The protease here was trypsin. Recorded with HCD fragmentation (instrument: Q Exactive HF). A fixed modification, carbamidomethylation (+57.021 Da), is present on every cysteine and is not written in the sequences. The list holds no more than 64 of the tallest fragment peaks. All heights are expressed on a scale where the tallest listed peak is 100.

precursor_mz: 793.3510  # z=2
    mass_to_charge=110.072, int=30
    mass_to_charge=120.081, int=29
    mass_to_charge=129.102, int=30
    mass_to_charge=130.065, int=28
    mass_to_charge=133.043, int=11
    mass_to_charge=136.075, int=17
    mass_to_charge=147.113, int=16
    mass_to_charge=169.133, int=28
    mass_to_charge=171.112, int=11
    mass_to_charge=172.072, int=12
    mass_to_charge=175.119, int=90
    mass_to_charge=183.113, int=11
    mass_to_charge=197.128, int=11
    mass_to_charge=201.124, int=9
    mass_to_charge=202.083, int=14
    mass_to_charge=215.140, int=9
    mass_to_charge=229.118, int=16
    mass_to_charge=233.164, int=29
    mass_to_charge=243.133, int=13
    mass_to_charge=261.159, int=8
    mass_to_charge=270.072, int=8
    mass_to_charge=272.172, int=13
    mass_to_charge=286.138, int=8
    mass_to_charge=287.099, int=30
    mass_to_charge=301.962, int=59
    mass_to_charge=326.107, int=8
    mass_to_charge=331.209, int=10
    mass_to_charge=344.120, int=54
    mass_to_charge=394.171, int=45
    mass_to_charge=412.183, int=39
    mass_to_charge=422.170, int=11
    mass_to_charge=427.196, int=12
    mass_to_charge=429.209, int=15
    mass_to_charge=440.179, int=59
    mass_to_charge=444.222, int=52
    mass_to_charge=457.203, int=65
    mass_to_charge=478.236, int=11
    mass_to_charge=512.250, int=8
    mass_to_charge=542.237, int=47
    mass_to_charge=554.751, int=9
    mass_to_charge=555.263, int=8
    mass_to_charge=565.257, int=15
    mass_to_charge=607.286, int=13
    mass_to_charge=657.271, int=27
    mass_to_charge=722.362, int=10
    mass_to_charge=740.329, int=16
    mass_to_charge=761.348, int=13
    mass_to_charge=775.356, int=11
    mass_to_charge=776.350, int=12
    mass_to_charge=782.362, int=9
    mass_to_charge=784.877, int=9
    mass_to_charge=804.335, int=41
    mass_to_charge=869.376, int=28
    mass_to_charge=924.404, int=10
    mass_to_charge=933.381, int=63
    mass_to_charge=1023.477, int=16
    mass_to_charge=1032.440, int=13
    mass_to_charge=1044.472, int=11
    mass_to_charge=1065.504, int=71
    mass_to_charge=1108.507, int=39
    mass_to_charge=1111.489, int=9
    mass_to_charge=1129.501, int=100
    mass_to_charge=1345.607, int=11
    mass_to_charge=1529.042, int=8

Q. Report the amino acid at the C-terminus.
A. Arginine, symbol R.

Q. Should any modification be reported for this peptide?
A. Yes. Present: deamidation on N2 and oxidation on M13.

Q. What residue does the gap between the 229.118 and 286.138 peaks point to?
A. The observed gap, 57.020, agrees with the residue mass of glycine (G), 57.021.

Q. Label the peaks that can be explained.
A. 175.119 y1+ | 542.237 y4+ | 657.271 y5+ | 804.335 y6+ | 933.381 y7+ | 1032.440 y8+ | 1129.501 y9+ | 565.257 y9++ | 229.118 b2+ | 286.138 b3+ | 457.203 b5+ | 782.362 b8+ | 1044.472 b10+ | 869.376 y7-CH4SO+ | 1065.504 y9-CH4SO+ | 1111.489 y9-H2O+ | 440.179 b5-NH3+ | 201.124 a2+ | 429.209 a5+ | 761.348 prec-CH4SO++ | 169.133 int(PV-CO) | 172.072 int(GN) | 197.128 int(PV) | 344.120 int(N[Deamidated]GGN) | 120.081 F immonium | 136.075 Y immonium

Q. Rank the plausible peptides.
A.
#1 LN[Deamidated]GGNPVEFDGYM[Oxidation]R (confidence 98%)

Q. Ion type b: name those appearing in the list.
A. b2, b3, b5, b8 and b10.

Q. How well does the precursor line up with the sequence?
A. -0.3 ppm, based on a calculated m/z of 793.3512.